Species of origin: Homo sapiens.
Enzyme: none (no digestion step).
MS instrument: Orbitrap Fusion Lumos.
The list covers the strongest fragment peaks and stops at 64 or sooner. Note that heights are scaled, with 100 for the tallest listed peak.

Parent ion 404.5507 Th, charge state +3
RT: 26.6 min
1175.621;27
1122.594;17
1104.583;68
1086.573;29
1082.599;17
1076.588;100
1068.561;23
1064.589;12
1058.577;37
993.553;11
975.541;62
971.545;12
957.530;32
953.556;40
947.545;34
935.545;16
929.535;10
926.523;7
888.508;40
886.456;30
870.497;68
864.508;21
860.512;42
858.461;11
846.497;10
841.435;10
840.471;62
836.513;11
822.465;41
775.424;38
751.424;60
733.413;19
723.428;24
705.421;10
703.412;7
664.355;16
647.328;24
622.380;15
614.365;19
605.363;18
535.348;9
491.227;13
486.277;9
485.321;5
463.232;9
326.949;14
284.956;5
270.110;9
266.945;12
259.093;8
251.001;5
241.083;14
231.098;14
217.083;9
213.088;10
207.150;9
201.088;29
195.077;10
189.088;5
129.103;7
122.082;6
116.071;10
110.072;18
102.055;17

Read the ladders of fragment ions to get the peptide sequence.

Precursor (3+) at m/z 404.5507: neutral mass 1210.630 Da.

Take water plus a proton (19.018) as the start and read the y series from the C-terminus:
y? 703.412: +684.394 = unidentified residues
y? 840.471: +137.059 = H
y? 953.556: +113.085 = L/I
y? 1082.599: +129.043 = E
Subtracting the last y ion from MH+: 129.04 = E

b series | from N-terminus | start H+ (1.007):
b2 259.093: +258.086 = maybe E + E
b? 993.553: +734.460 = unidentified residues
b? 1122.594: +129.041 = E
From the last b ion to the whole peptide (MH+ - H2O): 71.03 = A

Across the two ladders, b 993.553 to the complement of y 703.412: 484.32 = unidentified residues

Combined: EELH[gap 484.32]EA. These steps give only the mass of each gap. I and L are not distinguished.

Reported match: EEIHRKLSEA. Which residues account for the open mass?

RKLS accounts for the 484.32 gap (calc. 484.312).
Its calculated mass is 1210.631 Da, and the precursor gives 1210.630.

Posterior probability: 0.99
Matched peaks: b9-H2O at 1104.58, b8-H2O at 975.54, y7 at 840.47, y7-H2O at 822.47, y8 at 953.56, b7-H2O at 888.51, b6-H2O at 775.42, y2-H2O at 201.09, b5-H2O at 647.33, imm. H at 110.07, y9 at 1082.60, a1 at 102.06, b9 at 1122.59, y8-H2O at 935.55, b2-H2O at 241.08, a2 at 231.10, b4-H2O at 491.23, y9-H2O at 1064.59, b8 at 993.55, int. SE at 217.08, int. IHRK at 535.35, b2 at 259.09, y6 at 703.41, int. RKLS at 485.32, int. SE-CO at 189.09